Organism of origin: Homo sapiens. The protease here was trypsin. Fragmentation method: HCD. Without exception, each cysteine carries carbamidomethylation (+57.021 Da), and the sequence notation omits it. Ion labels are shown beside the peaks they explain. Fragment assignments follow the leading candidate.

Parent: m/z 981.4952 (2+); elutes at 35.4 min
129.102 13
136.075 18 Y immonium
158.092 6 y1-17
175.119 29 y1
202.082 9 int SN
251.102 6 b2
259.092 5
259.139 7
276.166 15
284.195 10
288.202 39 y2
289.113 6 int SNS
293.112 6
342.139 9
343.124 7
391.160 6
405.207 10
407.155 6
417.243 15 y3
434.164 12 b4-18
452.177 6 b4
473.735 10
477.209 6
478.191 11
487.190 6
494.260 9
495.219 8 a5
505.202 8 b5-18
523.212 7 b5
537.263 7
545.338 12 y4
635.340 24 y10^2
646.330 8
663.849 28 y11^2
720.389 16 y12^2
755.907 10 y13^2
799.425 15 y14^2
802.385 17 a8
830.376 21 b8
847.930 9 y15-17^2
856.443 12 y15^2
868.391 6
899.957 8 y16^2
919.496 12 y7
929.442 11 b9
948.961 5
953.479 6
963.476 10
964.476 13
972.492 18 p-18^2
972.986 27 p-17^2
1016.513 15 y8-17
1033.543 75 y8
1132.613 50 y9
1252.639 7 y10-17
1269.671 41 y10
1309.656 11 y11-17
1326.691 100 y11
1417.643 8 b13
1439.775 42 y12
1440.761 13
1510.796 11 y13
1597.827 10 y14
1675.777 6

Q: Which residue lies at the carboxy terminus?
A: Arginine (R)

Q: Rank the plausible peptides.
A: YSNSALGHVNCTIKELR (0.99)